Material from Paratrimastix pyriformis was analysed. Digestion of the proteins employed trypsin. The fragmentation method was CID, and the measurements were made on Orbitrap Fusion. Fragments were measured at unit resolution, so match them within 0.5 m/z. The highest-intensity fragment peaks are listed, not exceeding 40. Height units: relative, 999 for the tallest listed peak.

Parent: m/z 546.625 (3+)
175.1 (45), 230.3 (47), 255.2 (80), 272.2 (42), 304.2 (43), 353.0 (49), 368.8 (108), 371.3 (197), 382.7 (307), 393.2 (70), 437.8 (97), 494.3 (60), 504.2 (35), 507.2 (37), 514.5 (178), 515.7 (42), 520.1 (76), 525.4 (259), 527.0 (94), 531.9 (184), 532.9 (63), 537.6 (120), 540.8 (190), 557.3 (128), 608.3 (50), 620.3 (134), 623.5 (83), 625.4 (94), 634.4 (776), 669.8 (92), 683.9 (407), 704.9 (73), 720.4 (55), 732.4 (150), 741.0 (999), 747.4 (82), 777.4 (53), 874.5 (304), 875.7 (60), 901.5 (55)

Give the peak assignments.
175.1 [y1]; 255.2 [y2-NH3]; 272.2 [y2]; 371.3 [y3]; 382.7 [b4²⁺]; 393.2 [b1]; 437.8 [y8²⁺]; 494.3 [b2]; 540.8 [precursor-H2O³⁺]; 557.3 [y5]; 608.3 [b3]; 623.5 [y11²⁺]; 625.4 [b9-H2O²⁺]; 634.4 [b9²⁺]; 683.9 [b10²⁺]; 720.4 [y6]; 732.4 [b11²⁺]; 747.4 [b4-NH3]; 777.4 [y7]; 874.5 [y8]; 901.5 [b6-NH3]

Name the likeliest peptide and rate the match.
[TMT6plex]-YTNRPGYGEVPR - almost certain

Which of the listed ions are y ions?
y1, y2, y3, y5, y6, y7, y8 and y11.

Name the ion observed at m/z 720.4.
m/z 720.4: y6, the last 6 residues (YGEVPR), charge 1+.

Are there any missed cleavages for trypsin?
None.

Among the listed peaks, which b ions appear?
b1, b2, b3, b4, b9, b10 and b11.